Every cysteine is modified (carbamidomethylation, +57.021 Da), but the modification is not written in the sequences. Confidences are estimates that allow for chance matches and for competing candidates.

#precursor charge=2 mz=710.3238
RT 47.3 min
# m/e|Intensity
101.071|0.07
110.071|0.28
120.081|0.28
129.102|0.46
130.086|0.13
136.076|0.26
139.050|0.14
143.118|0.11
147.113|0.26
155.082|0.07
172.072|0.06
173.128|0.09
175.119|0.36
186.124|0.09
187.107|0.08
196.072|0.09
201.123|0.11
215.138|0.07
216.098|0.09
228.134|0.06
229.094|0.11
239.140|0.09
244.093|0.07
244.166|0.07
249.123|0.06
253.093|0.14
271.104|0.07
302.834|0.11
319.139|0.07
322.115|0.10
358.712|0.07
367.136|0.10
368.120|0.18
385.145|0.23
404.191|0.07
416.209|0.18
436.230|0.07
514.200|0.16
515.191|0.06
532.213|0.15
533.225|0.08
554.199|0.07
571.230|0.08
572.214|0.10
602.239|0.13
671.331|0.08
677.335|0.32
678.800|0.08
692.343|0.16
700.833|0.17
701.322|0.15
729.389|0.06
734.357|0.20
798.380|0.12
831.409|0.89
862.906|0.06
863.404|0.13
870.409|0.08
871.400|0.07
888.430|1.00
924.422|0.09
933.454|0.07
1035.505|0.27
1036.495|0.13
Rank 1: no peptide assigned
Neutral mass: 1418.633 Da

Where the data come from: Sample: Mus musculus. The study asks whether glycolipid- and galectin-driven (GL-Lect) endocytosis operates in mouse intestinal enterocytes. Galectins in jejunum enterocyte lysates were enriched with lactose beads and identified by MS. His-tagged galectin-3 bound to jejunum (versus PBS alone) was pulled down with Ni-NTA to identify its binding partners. The sample: strain: C57BL/6; material: jejunum enterocytes. Proteolytic enzyme: trypsin. Fragmented by HCD.